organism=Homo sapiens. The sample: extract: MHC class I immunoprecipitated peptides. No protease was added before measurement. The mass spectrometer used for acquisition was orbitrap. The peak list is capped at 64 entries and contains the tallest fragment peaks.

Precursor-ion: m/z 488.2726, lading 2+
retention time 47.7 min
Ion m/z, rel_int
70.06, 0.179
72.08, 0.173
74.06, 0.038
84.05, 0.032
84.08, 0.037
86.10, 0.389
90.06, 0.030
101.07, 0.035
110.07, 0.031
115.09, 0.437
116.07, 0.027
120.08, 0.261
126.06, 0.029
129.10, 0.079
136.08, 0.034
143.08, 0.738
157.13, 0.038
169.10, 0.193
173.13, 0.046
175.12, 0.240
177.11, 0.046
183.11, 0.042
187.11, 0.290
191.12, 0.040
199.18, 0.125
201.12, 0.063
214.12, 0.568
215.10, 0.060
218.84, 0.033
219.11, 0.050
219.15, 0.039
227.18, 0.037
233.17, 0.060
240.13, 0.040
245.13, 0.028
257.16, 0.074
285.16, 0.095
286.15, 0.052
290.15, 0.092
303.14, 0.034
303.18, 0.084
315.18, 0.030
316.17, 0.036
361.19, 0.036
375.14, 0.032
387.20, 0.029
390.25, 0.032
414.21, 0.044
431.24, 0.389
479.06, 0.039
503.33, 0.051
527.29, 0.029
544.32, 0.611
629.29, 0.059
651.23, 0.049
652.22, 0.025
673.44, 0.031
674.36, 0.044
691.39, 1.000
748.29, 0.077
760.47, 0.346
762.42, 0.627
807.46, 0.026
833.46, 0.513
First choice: AAAAFLQQR, confident
Mods: none; Theoretical neutral mass: 974.5298 Da; Explained intensity: 69%; Bonds covered: 7 of 8; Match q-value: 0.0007; Taxon: Homo sapiens; Precursor neutral mass: 974.531 Da; Order taken from the database: none
Fragment annotation: y1 at 175.12 | y2 at 303.18 | y3 at 431.24 | y4 at 544.32 | y5 at 691.39 | y6 at 762.42 | y7 at 833.46 | b2 at 143.08 | b3 at 214.12 | y2-NH3 at 286.15 | y5-NH3 at 674.36 | b5-H2O at 414.21 | b6-H2O at 527.29 | a2 at 115.09 | internal-AF-CO at 191.12 | internal-AF at 219.11 | internal-AAF at 290.15 | internal-AAAF at 361.19 | immonium Q-NH3 at 84.05 | immonium L/I at 86.10 | immonium Q at 101.07 | immonium F at 120.08